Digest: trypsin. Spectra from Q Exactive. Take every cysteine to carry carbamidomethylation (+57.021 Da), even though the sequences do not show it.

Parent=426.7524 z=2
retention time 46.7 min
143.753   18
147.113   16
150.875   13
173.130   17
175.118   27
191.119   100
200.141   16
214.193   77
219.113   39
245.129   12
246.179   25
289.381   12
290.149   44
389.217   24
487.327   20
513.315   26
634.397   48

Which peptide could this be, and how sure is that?
AFFAAVVK
Match probability: 99%
Also possible: none in contention

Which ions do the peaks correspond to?
147.113 [y1+] | 191.119 [a2+] | 219.113 [b2+] | 246.179 [y2+] | 290.149 [int(FAA)] | 389.217 [int(FAAV)] | 487.327 [y5+] | 634.397 [y6+]

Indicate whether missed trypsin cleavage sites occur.
Zero missed sites.